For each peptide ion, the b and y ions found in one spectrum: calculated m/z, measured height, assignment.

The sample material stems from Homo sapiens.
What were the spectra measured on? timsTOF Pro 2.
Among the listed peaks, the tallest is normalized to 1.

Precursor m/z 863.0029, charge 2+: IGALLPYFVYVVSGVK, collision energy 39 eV
242.150; 0.61 <b3+>
355.234; 1.00 <b4+>
468.318; 0.44 <b5+>
489.303; 0.49 <y5+>
588.372; 0.60 <y6+>
728.434; 0.46 <b7+>
751.435; 0.80 <y7+>
850.503; 0.39 <y8+>
997.572; 0.65 <y9+>
1160.635; 0.67 <y10+>
1257.688; 0.33 <y11+>
1370.772; 0.72 <y12+>

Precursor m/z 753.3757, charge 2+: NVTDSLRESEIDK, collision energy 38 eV
262.140; 0.76 <y2+>
315.166; 1.00 <b3+>
375.224; 0.34 <y3+>
504.266; 0.50 <y4+>
591.298; 0.16 <y5+>
786.410; 0.30 <b7+>
876.442; 0.65 <y7+>
1002.485; 0.19 <b9+>
1076.558; 0.36 <y9+>
1131.528; 0.15 <b10+>
1244.612; 0.47 <b11+>
1292.633; 0.47 <y11+>
1359.639; 0.47 <b12+>

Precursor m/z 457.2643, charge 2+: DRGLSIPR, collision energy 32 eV
272.172; 0.39 <y2+>
442.241; 0.46 <b4+>
472.288; 0.50 <y4+>
529.273; 0.34 <b5+>
585.372; 0.69 <y5+>
642.357; 0.37 <b6+>
642.393; 1.00 <y6+>
739.410; 0.38 <b7+>
798.494; 0.33 <y7+>

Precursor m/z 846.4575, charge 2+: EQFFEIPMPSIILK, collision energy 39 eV
258.108; 0.55 <b2+>
373.281; 0.32 <y3+>
405.177; 0.31 <b3+>
552.245; 0.60 <b4+>
670.450; 0.28 <y6+>
681.288; 0.46 <b5+>
794.372; 0.37 <b6+>
801.490; 0.24 <y7+>
898.543; 1.00 <y8+>
1011.627; 0.32 <y9+>
1140.670; 0.32 <y10+>
1287.738; 0.14 <y11+>
1434.807; 0.36 <y12+>

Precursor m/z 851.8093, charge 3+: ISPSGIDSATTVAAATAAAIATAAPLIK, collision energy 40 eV
442.230; 0.68 <b5+>
470.334; 0.59 <y4+>
541.371; 0.46 <y5+>
555.314; 0.45 <b6+>
612.408; 1.00 <y6+>
670.341; 0.59 <b7+>
713.456; 0.56 <y7+>
757.373; 0.93 <b8+>
784.493; 0.66 <y8+>
828.410; 0.36 <b9+>
897.577; 0.66 <y9+>
942.544; 0.19 <y21++>
968.614; 0.18 <y10+>
1030.505; 0.29 <b11+>
1039.651; 0.24 <y11+>
1110.688; 0.18 <y12+>
1129.573; 0.46 <b12+>
1200.611; 0.39 <b13+>
1282.773; 0.55 <y14+>
1342.685; 0.48 <b15+>
1424.847; 0.09 <y16+>

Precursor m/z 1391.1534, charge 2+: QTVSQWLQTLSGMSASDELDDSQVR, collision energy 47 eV
489.278; 0.47 <y4+>
604.305; 0.89 <y5+>
719.332; 1.00 <y6+>
730.352; 0.51 <b6+>
832.416; 0.36 <y7+>
843.436; 0.10 <b7+>
961.458; 0.27 <y8+>
971.495; 0.26 <b8+>
1076.485; 0.27 <y9+>
1163.517; 0.42 <y10+>
1185.626; 1.00 <b10+>
1234.555; 0.10 <y11+>
1321.587; 0.11 <y12+>
1460.720; 0.20 <b13+>
1596.681; 0.28 <y15+>

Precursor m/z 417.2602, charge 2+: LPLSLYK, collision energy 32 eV
310.176; 0.64 <y2+>
411.260; 0.52 <b4+>
423.260; 0.46 <y3+>
510.292; 0.41 <y4+>
623.376; 1.00 <y5+>
687.408; 0.33 <b6+>
720.429; 0.45 <y6+>

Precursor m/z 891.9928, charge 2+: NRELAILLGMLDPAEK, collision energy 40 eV
347.193; 0.44 <y3+>
444.245; 1.00 <y4+>
513.278; 0.14 <b4+>
672.356; 0.54 <y6+>
697.399; 0.48 <b6+>
810.483; 0.68 <b7+>
860.418; 0.43 <y8+>
923.567; 0.40 <b8+>
973.502; 0.41 <y9+>
980.589; 0.15 <b9+>
1339.740; 0.21 <b12+>

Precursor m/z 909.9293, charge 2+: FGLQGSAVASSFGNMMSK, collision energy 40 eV
590.293; 0.48 <b6+>
667.290; 0.25 <y6+>
760.399; 0.56 <b8+>
814.359; 1.00 <y7+>
901.391; 0.68 <y8+>
918.468; 0.58 <b10+>
988.423; 0.63 <y9+>
1059.460; 0.63 <y10+>
1158.528; 0.84 <y11+>
1229.565; 0.30 <y12+>

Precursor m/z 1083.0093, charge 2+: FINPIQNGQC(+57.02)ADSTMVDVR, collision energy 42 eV
274.187; 0.88 <y2+>
389.214; 1.00 <y3+>
488.283; 0.93 <y4+>
585.340; 0.57 <b5+>
619.323; 0.73 <y5+>
713.398; 0.72 <b6+>
720.371; 0.43 <y6+>
807.403; 0.76 <y7+>
827.441; 0.15 <b7+>
993.467; 0.15 <y9+>
1012.521; 0.60 <b9+>
1452.621; 0.54 <y13+>

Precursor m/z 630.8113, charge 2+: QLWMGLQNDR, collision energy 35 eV
242.150; 0.25 <b2+>
404.189; 0.41 <y3+>
428.229; 0.53 <b3+>
532.247; 0.32 <y4+>
616.291; 0.15 <b5+>
645.331; 0.49 <y5+>
702.353; 0.75 <y6+>
729.375; 0.27 <b6+>
833.393; 1.00 <y7+>
1019.473; 0.49 <y8+>
1132.557; 0.28 <y9+>

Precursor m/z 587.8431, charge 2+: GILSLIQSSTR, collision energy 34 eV
276.167; 0.84 <y2+>
363.199; 1.00 <y3+>
371.229; 0.40 <b4+>
450.231; 0.14 <y4+>
484.313; 0.44 <b5+>
578.289; 0.56 <y5+>
691.373; 0.85 <y6+>
804.457; 0.45 <y7+>
891.489; 0.57 <y8+>
1004.573; 0.56 <y9+>

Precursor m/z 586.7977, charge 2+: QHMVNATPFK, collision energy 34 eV
266.125; 1.00 <b2+>
294.181; 0.51 <y2+>
391.234; 0.74 <y3+>
610.277; 0.64 <b5+>
677.362; 0.74 <y6+>
776.430; 0.45 <y7+>
782.361; 0.92 <b7+>
907.471; 0.12 <y8+>